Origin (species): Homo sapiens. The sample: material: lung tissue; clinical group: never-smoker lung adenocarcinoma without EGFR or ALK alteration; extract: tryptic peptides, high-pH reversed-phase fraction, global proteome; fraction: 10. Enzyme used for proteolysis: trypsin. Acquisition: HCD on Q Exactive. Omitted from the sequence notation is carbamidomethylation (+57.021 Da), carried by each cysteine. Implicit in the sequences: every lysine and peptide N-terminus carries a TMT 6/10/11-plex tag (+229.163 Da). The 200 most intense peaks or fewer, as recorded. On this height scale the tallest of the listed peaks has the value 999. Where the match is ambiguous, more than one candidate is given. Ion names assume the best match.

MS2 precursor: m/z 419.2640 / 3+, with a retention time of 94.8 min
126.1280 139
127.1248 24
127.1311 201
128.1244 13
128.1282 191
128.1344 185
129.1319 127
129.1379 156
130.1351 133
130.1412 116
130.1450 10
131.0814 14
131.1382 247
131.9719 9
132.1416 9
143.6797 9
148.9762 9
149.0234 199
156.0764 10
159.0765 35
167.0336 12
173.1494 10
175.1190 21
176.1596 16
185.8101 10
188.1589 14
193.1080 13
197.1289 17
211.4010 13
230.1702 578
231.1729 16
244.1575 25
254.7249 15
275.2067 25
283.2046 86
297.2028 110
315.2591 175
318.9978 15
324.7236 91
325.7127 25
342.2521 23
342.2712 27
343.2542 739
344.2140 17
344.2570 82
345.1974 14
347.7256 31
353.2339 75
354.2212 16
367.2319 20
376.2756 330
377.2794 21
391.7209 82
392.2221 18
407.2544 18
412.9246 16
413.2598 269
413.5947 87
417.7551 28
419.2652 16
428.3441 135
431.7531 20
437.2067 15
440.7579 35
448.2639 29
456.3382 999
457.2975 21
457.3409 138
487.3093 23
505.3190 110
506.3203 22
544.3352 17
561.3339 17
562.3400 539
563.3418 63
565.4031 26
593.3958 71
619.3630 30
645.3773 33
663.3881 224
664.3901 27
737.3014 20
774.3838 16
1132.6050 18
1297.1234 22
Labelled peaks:
b2: 456.3382
b1: 343.2542
intact tag: 230.1702
y3: 562.3400
y1: 376.2756
p-H2O^3: 413.2598
tag reporter: 131.1382
y4: 663.3881
tag reporter: 127.1311
tag reporter: 128.1282
tag reporter: 128.1344
a1: 315.2591
tag reporter: 129.1379
tag reporter: 126.1280
b2 isotope: 457.3409
a2: 428.3441
tag reporter: 130.1351
tag reporter: 129.1319
tag reporter: 130.1412
y2: 505.3190
b3^2: 297.2028
p-H2O^3 isotope: 413.5947
b1 isotope: 344.2570
y5-H2O^2: 391.7209
b3: 593.3958
y3 isotope: 563.3418
TG internal: 159.0765
b6^2: 440.7579
y4-H2O: 645.3773
b4^2: 347.7256
y6-H2O^2: 448.2639
y4 isotope: 664.3901
a3: 565.4031
y2-H2O^2: 244.1575
tag reporter: 127.1248
y2-H2O: 487.3093
y2 isotope: 506.3203
y1 isotope: 377.2794
b5-H2O^2: 367.2319
b6-H2O^2: 431.7531
y5-H2O^2 isotope: 392.2221
intact tag isotope: 231.1729
p^3: 419.2652
TG-CO internal: 131.0814
tag reporter: 128.1244
tag reporter: 130.1450
tag reporter isotope: 132.1416
Sequences that fit:
1. LIHTGEK | 0.40
2. IIHTGEK | 0.40
3. ILHTGEK | 0.05
4. LLHTGEK | 0.05